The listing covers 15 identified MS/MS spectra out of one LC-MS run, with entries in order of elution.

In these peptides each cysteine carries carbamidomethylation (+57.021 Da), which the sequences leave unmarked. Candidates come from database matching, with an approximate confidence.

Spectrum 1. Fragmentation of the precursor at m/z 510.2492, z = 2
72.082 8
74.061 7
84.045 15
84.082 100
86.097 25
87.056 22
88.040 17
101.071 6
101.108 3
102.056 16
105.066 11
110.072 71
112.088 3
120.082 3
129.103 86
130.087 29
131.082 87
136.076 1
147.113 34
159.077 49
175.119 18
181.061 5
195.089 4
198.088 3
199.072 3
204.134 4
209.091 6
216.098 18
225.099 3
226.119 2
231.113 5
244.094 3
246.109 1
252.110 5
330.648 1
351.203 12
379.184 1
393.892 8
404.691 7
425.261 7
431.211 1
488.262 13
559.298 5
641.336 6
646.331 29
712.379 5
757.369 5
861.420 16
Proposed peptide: SASQSAHGFK
Confidence in the match: 99%
Marked peaks: 84.045: immonium Q-NH3 | 84.082: immonium K-NH3 | 101.071: immonium Q | 101.108: immonium K | 110.072: immonium H | 120.082: immonium F | 129.103: y1-H2O | 130.087: y1-NH3 | 131.082: a2 | 147.113: y1 | 159.077: b2 | 195.089: int HG | 198.088: int SQ-H2O | 216.098: int SQ | 246.109: b3 | 351.203: y3 | 379.184: y7-NH3²⁺ | 431.211: y8²⁺ | 488.262: y4 | 559.298: y5 | 646.331: y6 | 757.369: y7-NH3 | 861.420: y8

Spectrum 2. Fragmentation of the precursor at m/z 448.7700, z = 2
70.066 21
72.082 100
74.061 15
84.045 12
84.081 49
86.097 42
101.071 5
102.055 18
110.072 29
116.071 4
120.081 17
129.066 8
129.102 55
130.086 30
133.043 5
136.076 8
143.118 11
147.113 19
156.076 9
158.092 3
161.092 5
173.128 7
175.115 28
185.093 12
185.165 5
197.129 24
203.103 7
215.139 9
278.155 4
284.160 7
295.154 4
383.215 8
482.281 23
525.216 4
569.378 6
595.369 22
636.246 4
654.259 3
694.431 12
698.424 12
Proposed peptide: TTVIVAHR
Confidence in the match: 90%
Next best: TTVLVAHR (prob. 10%)
Marked peaks, assuming the first: 72.082: immonium V | 74.061: a1 | 86.097: immonium L/I | 110.072: immonium H | 158.092: y1-NH3 | 185.093: b2-H2O | 203.103: b2 | 284.160: b3-H2O | 295.154: y2-NH3 | 383.215: y3 | 482.281: y4 | 595.369: y5 | 694.431: y6

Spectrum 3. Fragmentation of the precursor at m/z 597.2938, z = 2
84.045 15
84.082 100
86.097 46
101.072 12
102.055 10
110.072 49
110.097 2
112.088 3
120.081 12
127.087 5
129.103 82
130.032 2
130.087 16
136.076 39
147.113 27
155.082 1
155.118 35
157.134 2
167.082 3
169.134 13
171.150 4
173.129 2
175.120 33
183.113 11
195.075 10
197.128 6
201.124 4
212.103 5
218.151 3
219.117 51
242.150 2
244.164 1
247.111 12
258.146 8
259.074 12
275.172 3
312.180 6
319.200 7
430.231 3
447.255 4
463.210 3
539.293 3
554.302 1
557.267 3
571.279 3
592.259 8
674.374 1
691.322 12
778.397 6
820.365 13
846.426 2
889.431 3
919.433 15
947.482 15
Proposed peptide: M[Oxidation]VTGDNIQTAK
Confidence in the match: 90%
Next best: M[Oxidation]VTGDNLQTAK (prob. 10%)
Marked peaks, assuming the first: 84.045: immonium Q-NH3 | 84.082: immonium K-NH3 | 86.097: immonium L/I | 101.072: immonium Q | 129.103: y1-H2O | 130.087: y1-NH3 | 147.113: y1 | 183.113: b2-CH4SO | 201.124: y2-NH3 | 218.151: y2 | 219.117: a2 | 247.111: b2 | 258.146: int VTG | 319.200: y3 | 430.231: y4-NH3 | 447.255: y4 | 674.374: y6 | 846.426: y8 | 947.482: y9

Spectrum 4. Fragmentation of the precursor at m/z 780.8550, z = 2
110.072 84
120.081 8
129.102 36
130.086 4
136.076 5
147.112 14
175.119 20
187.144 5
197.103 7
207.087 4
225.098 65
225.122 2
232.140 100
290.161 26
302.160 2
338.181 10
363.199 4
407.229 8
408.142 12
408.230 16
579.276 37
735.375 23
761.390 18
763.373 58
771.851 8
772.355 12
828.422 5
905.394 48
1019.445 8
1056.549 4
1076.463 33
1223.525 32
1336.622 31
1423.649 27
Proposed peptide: HSLFGNPNDSETSR
Confidence in the match: 99%
Marked peaks: 110.072: immonium H | 120.081: immonium F | 175.119: y1 | 197.103: a2 | 207.087: b2-H2O | 225.098: b2 | 338.181: b3 | 363.199: y3 | 579.276: y5 | 771.851: precursor-H2O²⁺ | 772.355: precursor-NH3²⁺ | 905.394: y8 | 1019.445: y9 | 1076.463: y10 | 1223.525: y11 | 1336.622: y12 | 1423.649: y13

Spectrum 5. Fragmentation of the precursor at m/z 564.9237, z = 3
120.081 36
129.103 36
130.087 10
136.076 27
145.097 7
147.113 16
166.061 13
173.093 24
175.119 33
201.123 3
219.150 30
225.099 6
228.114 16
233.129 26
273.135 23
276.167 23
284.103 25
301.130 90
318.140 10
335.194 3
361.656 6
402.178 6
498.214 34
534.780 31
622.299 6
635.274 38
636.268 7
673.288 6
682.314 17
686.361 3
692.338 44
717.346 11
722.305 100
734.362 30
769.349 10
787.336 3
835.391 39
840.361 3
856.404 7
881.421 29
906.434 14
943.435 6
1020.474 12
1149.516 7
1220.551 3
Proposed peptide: YHTAAENALSHCYR
Confidence in the match: 99%
Marked peaks: 136.076: immonium Y | 145.097: int TA-CO | 173.093: int TA | 175.119: y1 | 201.123: int LS | 225.099: int SH | 273.135: a2 | 301.130: b2 | 318.140: y4²⁺ | 361.656: y5²⁺ | 402.178: b3 | 498.214: y3 | 635.274: y4 | 673.288: b6 | 722.305: y5 | 787.336: b7 | 835.391: y6 | 840.361: b8-H2O | 906.434: y7 | 1020.474: y8 | 1149.516: y9 | 1220.551: y10

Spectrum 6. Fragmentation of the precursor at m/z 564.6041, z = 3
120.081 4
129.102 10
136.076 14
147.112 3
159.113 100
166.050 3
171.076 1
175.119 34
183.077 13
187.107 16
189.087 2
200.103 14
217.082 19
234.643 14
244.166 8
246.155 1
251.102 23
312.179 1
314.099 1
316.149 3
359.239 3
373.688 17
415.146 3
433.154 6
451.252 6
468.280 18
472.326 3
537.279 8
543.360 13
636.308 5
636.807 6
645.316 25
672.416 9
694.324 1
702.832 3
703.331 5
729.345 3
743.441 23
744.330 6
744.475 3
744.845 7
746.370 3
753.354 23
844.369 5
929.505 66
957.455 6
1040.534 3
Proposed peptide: SVTDSEVLDYDHRR
Confidence in the match: 99%
Marked peaks: 136.076: immonium Y | 159.113: a2 | 175.119: y1 | 187.107: b2 | 189.087: int TD-CO | 217.082: int TD | 234.643: y3²⁺ | 316.149: int VTD | 373.688: y5²⁺ | 433.154: int TDSE | 451.252: y3-NH3 | 468.280: y3 | 537.279: y8²⁺ | 636.308: y10-H2O²⁺ | 636.807: y10-NH3²⁺ | 645.316: y10²⁺ | 702.832: y11²⁺ | 703.331: y11²⁺ 13C | 729.345: y5-NH3 | 744.845: y12-NH3²⁺ | 746.370: y5 | 753.354: y12²⁺ | 844.369: y6-NH3 | 957.455: y7-NH3
Likely also present: AQGEAEAILAR, 2+, precursor 564.80. Ions: 200.103: b2 | 246.155: y2 | 359.239: y3 | 472.326: y4 | 543.360: y5 | 743.441: y7 | 929.505: y9

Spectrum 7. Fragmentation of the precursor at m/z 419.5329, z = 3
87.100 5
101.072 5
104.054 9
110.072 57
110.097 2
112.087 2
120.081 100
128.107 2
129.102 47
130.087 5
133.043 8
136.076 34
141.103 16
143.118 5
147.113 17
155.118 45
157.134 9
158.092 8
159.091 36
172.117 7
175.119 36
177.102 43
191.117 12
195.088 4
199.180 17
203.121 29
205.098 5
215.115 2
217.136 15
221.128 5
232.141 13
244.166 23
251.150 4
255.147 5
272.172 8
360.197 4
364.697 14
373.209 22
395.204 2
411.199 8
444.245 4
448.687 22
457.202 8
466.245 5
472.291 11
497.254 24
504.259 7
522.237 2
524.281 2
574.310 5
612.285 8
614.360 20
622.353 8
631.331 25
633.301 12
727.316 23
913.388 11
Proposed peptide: VMIWDDHQGR
Confidence in the match: 99%
Marked peaks: 101.072: immonium Q | 104.054: immonium M | 110.072: immonium H | 112.087: immonium R-NH3 | 158.092: y1-NH3 | 159.091: immonium W | 175.119: y1 | 203.121: a2 | 215.115: y2-NH3 | 232.141: y2 | 360.197: y3 | 448.687: y7-NH3²⁺ | 457.202: y7²⁺ | 497.254: y4 | 612.285: y5 | 727.316: y6 | 913.388: y7

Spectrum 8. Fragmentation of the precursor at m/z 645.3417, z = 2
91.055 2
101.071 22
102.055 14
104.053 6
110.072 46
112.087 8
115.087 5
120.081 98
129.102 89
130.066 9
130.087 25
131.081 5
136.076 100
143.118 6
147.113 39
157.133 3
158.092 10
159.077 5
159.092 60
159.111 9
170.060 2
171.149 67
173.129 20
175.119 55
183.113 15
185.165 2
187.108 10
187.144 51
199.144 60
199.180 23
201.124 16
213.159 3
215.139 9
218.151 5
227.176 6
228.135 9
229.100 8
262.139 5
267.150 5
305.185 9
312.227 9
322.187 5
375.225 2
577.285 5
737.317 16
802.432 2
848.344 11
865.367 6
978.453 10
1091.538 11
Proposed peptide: VVLLQCSDLDK
Confidence in the match: 99%
Marked peaks: 101.071: immonium Q | 129.102: y1-H2O | 130.087: y1-NH3 | 147.113: y1 | 171.149: a2 | 199.144: b2 | 262.139: y2 | 312.227: b3 | 375.225: y3 | 577.285: y5 | 737.317: y6 | 848.344: y7-NH3 | 865.367: y7 | 978.453: y8 | 1091.538: y9

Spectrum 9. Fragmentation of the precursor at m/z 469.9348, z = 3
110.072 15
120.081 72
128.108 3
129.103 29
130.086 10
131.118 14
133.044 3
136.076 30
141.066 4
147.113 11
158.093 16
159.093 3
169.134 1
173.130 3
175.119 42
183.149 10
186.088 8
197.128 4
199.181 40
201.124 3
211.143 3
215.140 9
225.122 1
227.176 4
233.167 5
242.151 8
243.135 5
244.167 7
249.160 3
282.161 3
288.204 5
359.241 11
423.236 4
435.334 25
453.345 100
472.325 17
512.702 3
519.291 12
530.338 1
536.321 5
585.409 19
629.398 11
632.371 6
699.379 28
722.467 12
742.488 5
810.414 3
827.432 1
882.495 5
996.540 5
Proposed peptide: LINANCHLLALR
Confidence in the match: 99%
Marked peaks: 110.072: immonium H | 133.044: immonium C(cam) | 158.093: y1-NH3 | 175.119: y1 | 199.181: a2 | 227.176: b2 | 288.204: y2 | 359.241: y3 | 472.325: y4 | 585.409: y5 | 722.467: y6 | 882.495: y7 | 996.540: y8

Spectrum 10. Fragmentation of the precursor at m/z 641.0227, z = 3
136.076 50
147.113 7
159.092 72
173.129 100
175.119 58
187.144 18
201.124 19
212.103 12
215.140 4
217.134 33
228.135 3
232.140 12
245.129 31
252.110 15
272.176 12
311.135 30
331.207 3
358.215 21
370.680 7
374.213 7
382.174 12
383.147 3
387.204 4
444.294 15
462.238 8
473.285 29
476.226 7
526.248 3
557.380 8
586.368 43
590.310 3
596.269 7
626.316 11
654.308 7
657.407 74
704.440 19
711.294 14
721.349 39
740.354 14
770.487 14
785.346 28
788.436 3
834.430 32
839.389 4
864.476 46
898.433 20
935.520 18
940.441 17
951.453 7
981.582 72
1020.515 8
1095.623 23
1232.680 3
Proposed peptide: SIPFLMHNPNIALVQAR
Confidence in the match: 99%
Marked peaks: 173.129: a2 | 175.119: y1 | 201.124: b2 | 212.103: int NP | 217.134: int PF-CO | 228.135: int NI | 245.129: int PF | 252.110: int HN | 358.215: int IPF | 374.213: y3 | 383.147: int MHN | 473.285: y4 | 586.368: y5 | 626.316: int PFLMH | 657.407: y6 | 740.354: int PFLMHN | 770.487: y7 | 981.582: y9 | 1095.623: y10 | 1232.680: y11

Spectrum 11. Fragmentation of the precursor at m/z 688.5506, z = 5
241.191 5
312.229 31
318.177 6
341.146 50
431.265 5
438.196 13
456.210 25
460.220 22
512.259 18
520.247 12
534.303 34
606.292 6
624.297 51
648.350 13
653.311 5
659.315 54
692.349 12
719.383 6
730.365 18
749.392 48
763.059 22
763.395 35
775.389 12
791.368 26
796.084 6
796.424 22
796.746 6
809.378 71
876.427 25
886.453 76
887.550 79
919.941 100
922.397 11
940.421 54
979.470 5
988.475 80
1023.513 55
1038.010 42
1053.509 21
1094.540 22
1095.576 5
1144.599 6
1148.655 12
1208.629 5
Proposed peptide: APEGTPAAGGMLVVIVHSAEDVEGKHHTNPYVR
Confidence in the match: 98%
Marked peaks: 312.229: int LVV | 438.196: b5-H2O | 456.210: b5 | 512.259: y8²⁺ | 534.303: y4 | 606.292: b7-H2O | 624.297: b7 | 648.350: y5 | 659.315: y17³⁺ | 692.349: y18³⁺ | 749.392: y6 | 763.059: y20³⁺ | 763.395: y20³⁺ 13C | 791.368: b10-H2O | 796.084: y21³⁺ | 809.378: b10 | 876.427: y15²⁺ | 886.453: y7 | 919.941: y16²⁺ | 940.421: b11 | 979.470: y17-H2O²⁺ | 988.475: y17²⁺ | 1023.513: y8 | 1038.010: y18²⁺ | 1053.509: b12 | 1094.540: y19²⁺ | 1208.629: y10

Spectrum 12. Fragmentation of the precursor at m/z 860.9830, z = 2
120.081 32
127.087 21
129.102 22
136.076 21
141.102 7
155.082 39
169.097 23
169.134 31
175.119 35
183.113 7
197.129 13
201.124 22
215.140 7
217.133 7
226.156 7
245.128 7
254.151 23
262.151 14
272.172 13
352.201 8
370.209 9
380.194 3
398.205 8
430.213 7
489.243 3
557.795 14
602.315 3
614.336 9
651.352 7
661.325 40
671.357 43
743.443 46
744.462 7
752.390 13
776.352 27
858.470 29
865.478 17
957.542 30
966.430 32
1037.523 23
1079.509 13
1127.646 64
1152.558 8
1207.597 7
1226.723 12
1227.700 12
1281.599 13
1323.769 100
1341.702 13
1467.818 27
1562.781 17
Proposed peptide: GPVGSPVGLVDSLASLPR
Confidence in the match: 99%
Marked peaks: 127.087: a2 | 155.082: b2 | 169.134: int PV-CO | 175.119: y1 | 183.113: int SL-H2O | 197.129: int PV | 201.124: int SL | 226.156: a3 | 254.151: b3 | 272.172: y2 | 370.209: a5 | 380.194: b5-H2O | 398.205: b5 | 651.352: b8 | 743.443: y7 | 858.470: y8 | 957.542: y9 | 1127.646: y11 | 1226.723: y12 | 1323.769: y13 | 1467.818: y15

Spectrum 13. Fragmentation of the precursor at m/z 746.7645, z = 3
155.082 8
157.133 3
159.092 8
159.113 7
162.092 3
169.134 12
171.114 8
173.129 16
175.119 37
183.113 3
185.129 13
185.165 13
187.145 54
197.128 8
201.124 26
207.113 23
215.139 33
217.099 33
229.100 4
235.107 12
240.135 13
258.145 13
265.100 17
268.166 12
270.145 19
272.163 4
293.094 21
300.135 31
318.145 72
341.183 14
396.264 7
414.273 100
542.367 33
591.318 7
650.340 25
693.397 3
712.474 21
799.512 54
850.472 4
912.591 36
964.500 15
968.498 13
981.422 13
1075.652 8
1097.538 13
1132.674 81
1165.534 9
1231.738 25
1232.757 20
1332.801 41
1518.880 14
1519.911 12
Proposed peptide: FSTITGISVTVGYLSGIKPGIK
Confidence in the match: 99%
Marked peaks: 155.082: int PG | 159.113: y3²⁺ | 171.114: int GI | 173.129: int IS-CO | 183.113: int IS-H2O | 187.145: int TI-CO | 197.128: int TI-H2O | 201.124: int IS | 207.113: a2 | 215.139: int TI | 217.099: b2-H2O | 235.107: b2 | 240.135: int GIS-H2O | 258.145: int GIS | 268.166: int PGI | 272.163: int ITG | 318.145: b3-H2O | 396.264: y4-H2O | 414.273: y4 | 542.367: y5 | 712.474: y7 | 799.512: y8 | 912.591: y9 | 1075.652: y10 | 1132.674: y11 | 1231.738: y12 | 1332.801: y13 | 1518.880: y15

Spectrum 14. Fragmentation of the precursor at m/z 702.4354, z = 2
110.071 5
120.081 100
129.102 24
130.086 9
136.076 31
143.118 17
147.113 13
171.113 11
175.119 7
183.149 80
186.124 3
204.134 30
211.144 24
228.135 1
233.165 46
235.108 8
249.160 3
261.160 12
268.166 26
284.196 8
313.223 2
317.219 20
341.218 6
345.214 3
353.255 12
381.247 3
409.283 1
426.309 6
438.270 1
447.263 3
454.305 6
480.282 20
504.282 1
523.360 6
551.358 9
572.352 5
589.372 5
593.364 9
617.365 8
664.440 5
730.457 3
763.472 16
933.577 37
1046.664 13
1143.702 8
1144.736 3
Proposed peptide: FLPLGLGLLYLGK
Confidence in the match: 99%
Marked peaks: 120.081: immonium F | 129.102: y1-H2O | 130.086: y1-NH3 | 136.076: immonium Y | 143.118: int LG-CO | 147.113: y1 | 171.113: int LG | 183.149: int LP-CO | 186.124: y2-H2O | 204.134: y2 | 211.144: int LP | 228.135: int GLG | 233.165: a2 | 261.160: b2 | 268.166: int PLG | 284.196: int LGL | 317.219: y3 | 341.218: int LGLG | 345.214: y6-NH3²⁺ | 381.247: int LPLG | 438.270: int PLGLG | 447.263: int GLLY | 480.282: y4 | 551.358: int PLGLGL | 593.364: y5 | 763.472: y7 | 933.577: y9 | 1046.664: y10

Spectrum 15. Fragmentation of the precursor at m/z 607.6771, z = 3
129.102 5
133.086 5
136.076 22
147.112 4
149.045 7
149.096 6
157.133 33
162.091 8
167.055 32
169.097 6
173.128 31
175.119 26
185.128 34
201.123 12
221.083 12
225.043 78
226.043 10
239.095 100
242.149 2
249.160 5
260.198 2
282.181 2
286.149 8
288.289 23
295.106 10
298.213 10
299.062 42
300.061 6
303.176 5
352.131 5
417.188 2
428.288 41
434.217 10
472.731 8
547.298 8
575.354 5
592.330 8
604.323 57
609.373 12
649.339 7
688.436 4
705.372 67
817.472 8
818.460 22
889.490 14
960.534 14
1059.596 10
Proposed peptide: ALLYMGIVAALTGLMQR
Confidence in the match: 99%
Marked peaks: 136.076: immonium Y | 157.133: a2 | 175.119: y1 | 185.128: b2 | 242.149: int VAA | 286.149: y2-NH3 | 298.213: b3 | 303.176: y2 | 352.131: int YMG | 417.188: y3-NH3 | 434.217: y3 | 547.298: y4 | 604.323: y5 | 649.339: b6 | 705.372: y6 | 818.460: y7 | 889.490: y8 | 960.534: y9 | 1059.596: y10

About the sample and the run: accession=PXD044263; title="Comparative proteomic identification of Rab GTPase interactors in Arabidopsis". Organism(s): Arabidopsis thaliana. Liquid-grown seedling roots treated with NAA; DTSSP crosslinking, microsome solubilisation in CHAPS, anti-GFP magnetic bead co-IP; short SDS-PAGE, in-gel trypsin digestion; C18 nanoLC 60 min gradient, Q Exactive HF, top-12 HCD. The sample: strain: Col-0; material: roots; treatment: naphthyl acetic acid; dose: 5 µM; time: 3 days after treatment (17 days growth); medium: 0.3x Murashige and Skoog, 1% sucrose, liquid; extract: anti-GFP co-immunoprecipitation of crosslinked microsomes. The digestion used trypsin.